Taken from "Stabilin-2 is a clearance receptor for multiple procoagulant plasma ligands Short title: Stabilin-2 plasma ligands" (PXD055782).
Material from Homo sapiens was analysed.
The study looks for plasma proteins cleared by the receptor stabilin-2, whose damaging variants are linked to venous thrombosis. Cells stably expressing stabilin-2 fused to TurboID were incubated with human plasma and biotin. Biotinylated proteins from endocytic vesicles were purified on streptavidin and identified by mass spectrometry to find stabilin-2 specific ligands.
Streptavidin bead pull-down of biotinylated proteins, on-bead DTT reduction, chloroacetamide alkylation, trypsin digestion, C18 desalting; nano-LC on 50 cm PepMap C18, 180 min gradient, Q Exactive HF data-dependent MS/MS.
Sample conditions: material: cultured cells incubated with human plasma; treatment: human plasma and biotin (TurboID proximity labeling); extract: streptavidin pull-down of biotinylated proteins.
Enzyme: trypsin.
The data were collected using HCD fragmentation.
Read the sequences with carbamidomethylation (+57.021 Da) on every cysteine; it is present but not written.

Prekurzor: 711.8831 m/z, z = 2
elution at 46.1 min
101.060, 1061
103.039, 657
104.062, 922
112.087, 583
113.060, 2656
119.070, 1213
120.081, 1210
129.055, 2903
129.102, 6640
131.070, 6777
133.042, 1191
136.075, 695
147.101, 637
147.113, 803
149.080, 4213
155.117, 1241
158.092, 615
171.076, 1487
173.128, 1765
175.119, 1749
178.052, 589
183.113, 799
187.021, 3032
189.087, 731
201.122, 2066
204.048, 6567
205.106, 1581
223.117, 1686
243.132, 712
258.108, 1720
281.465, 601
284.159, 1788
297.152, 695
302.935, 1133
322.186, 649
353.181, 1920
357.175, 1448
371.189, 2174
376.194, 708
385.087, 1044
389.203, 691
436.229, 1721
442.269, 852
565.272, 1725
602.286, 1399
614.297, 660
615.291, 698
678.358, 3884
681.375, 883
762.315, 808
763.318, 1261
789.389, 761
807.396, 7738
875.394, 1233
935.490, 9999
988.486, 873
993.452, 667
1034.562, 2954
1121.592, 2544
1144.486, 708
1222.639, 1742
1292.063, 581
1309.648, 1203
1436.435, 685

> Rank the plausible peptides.
ISTSVKELENFR
Certainty: 99%

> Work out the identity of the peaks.
175.119 -> y1; 322.186 -> y2; 436.229 -> y3; 565.272 -> y4; 678.358 -> y5; 807.396 -> y6; 935.490 -> y7; 1034.562 -> y8; 1121.592 -> y9; 1222.639 -> y10; 201.122 -> b2; 389.203 -> b4; 158.092 -> y1-NH3; 789.389 -> y6-H2O; 183.113 -> b2-H2O; 284.159 -> b3-H2O; 371.189 -> b4-H2O; 173.128 -> a2; 357.175 -> int(LEN); 112.087 -> imm(R-NH3); 120.081 -> imm(F)
Likely interfering peptide: CDKPIPECAALLCPENSR (3+, m/z 710.66): 376.194 -> y3; 602.286 -> y5; 614.297 -> b5; 762.315 -> y6; 988.486 -> y8